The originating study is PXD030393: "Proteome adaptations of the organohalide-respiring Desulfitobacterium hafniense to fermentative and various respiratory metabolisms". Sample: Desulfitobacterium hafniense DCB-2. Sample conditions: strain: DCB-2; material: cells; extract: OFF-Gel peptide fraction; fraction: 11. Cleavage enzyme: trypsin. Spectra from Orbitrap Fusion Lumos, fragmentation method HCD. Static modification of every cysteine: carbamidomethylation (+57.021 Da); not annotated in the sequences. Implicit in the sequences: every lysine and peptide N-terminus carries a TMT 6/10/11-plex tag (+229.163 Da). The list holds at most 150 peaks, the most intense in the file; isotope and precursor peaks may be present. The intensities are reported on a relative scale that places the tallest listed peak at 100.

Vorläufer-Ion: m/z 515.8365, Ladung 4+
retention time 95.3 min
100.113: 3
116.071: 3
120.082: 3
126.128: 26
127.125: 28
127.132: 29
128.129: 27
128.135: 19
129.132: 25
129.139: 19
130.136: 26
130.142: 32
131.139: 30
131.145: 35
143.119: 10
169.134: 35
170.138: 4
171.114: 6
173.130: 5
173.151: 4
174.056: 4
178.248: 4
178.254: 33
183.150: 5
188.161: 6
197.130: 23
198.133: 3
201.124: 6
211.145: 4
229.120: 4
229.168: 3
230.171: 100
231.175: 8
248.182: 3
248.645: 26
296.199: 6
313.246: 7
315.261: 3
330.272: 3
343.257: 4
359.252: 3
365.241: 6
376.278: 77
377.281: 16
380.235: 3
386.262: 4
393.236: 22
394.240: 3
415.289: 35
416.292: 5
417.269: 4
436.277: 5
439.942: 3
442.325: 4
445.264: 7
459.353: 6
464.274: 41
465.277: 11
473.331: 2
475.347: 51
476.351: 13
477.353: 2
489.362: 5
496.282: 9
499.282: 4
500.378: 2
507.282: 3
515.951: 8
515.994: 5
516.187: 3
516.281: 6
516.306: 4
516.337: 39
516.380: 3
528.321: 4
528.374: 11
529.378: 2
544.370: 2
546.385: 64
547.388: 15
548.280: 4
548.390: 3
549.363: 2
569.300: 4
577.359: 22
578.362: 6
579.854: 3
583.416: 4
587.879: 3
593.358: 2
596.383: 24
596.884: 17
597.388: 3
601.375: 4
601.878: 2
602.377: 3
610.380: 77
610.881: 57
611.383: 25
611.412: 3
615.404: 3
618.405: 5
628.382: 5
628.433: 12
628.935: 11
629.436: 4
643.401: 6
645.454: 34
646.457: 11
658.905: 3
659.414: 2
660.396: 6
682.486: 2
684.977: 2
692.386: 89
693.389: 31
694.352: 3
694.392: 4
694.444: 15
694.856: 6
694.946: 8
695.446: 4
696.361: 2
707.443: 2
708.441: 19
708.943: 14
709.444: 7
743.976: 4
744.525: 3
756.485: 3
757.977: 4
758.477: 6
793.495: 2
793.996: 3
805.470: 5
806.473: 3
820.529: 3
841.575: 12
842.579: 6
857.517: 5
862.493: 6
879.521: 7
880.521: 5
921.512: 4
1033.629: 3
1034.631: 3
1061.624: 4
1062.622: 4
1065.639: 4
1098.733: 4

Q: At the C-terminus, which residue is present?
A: Lysine [K].

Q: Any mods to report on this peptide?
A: No, none.

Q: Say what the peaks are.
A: 126.128 tag reporter, 127.125 tag reporter, 127.132 tag reporter, 128.129 tag reporter, 128.135 tag reporter, 129.132 tag reporter, 129.139 tag reporter, 130.136 tag reporter, 130.142 tag reporter, 131.139 tag reporter, 131.145 tag reporter, 143.119 internal IG-28, 169.134 internal PV-28, 170.138 internal PV-28 isotope, 171.114 internal IG, 197.130 internal PV, 198.133 internal PV isotope, 201.124 internal ID-28, 229.120 internal ID, 230.171 intact tag, 231.175 intact tag isotope, 296.199 internal PVV, 359.252 y1-17, 365.241 a1, 376.278 y1, 377.281 y1 isotope, 393.236 b1, 394.240 b1 isotope, 415.289 internal GK, 416.292 internal GK isotope, 436.277 a2, 464.274 b2, 465.277 b2 isotope, 475.347 y2, 476.351 y2 isotope, 477.353 y2 2nd isotope, 528.374 y3-18, 529.378 y3-18 isotope, 546.385 y3, 547.388 y3 isotope, 548.390 y3 2nd isotope, 549.363 a3, 577.359 b3, 578.362 b3 isotope, 601.375 b7-18^2, 601.878 b7-18^2 isotope, 602.377 b7-18^2 2nd isotope, 610.380 b7^2, 610.881 b7^2 isotope, 611.383 b7^2 2nd isotope, 611.412 internal GKPV, 628.433 y8^2, 628.935 y8^2 isotope, 629.436 y8^2 2nd isotope, 643.401 internal DIGK, 645.454 y4, 646.457 y4 isotope, 658.905 b8^2, 684.977 y9^2, 692.386 b4, 693.389 b4 isotope, 694.392 b4 2nd isotope, 708.441 b9^2, 708.943 b9^2 isotope, 709.444 b9^2 2nd isotope, 744.525 y5, 757.977 b10^2, 758.477 b10^2 isotope, 793.495 b11^2, 793.996 b11^2 isotope, 805.470 b5, 806.473 b5 isotope, 841.575 y6, 842.579 y6 isotope, 862.493 b6

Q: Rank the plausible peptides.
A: YAIDIGKPVVAVK [near certain, 99%]

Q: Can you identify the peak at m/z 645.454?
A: m/z 645.454 is labelled y4, which refers to the last 4 residues (VAVK), charge 1+.

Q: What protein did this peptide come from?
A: Thoeris protein ThsB TIR-like domain-containing protein (Dhaf_4659, B8FXQ5), residues 82 to 94.

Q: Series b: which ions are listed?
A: b1, b2, b3, b4, b5, b6, b7, b8, b9, b10 and b11.

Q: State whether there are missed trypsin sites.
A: None were missed.